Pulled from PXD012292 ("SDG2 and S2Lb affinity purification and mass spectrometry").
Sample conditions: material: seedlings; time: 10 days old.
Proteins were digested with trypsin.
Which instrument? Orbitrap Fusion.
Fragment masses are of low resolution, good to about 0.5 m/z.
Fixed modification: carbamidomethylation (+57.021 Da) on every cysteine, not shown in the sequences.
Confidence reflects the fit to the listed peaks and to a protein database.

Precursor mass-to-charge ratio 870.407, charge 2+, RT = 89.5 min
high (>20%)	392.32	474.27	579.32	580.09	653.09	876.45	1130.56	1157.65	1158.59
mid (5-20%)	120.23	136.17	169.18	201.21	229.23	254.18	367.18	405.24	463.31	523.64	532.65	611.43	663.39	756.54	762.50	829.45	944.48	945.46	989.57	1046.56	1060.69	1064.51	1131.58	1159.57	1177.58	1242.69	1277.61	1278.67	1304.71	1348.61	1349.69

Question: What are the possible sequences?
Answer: DLYAFWDAFHPTEK (confidence 99%)

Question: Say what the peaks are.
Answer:
120.23	imm. F
136.17	imm. Y
201.21	a2
229.23	b2
392.32	b3
463.31	b4
474.27	y4
611.43	y5
756.54	y12^2+
829.45	y7
944.48	y8
945.46	y8 isotope
1130.56	y9
1131.58	y9 isotope
1277.61	y10
1278.67	y10 isotope
1348.61	y11

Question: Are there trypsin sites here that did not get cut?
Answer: Count: 0.

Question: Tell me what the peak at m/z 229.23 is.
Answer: Assignment for m/z 229.23: b2, i.e. the first 2 residues (DL), charge 1+.

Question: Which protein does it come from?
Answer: GDSL esterase/lipase LTL1 (LTL1, Q9M8Y5), residues 320 to 333 (shared; other genes: 2).